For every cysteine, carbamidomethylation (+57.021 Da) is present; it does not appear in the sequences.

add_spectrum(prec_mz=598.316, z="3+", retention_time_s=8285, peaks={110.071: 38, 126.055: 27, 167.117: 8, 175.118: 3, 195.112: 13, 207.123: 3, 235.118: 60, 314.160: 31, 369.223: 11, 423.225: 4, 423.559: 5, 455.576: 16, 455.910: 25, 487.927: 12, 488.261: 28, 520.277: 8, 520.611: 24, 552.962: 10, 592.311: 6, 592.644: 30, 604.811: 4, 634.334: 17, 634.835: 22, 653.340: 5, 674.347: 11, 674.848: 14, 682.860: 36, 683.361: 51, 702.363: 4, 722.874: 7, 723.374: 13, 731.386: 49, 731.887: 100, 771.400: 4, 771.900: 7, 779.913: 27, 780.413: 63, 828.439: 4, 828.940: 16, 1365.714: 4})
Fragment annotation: immonium H at 110.07, PP-CO internal at 167.12, y1 at 175.12, PP internal at 195.11, a2 at 207.12, b2 at 235.12, b3-H2O at 314.16, y3 at 369.22, y12+++ at 487.93, y13+++ at 520.28, p-H2O+++ at 592.31, p-NH3+++ at 592.64, y10++ at 634.33, y10++ M+1 at 634.84, y11-NH3++ at 674.35, y11-NH3++ M+1 at 674.85, y11++ at 682.86, y11++ M+1 at 683.36, y12-NH3++ at 722.87, y12++ at 731.39, y13-NH3++ at 771.40, y13-NH3++ M+1 at 771.90, y13++ at 779.91, y14++ at 828.44
Shortlist:
* HPPPPPFQNQQRPPR (prob. 0.99)
Chemical formula: C81H121N27O20
Calculated mass: 1791.9281 Da
Intensity explained: 58%
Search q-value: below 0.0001
Source protein: Proline-rich protein 4 (PRR4, Q16378)
Residues: 82-96
Residues the ladder does not order: P6-R12

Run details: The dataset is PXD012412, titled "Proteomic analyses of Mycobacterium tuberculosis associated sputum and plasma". Organisms in this study: Mycobacterium tuberculosis and Homo sapiens. Conditions of this sample: extract: FASP tryptic digest. Digestion: trypsin. Setup: Q Exactive, HCD.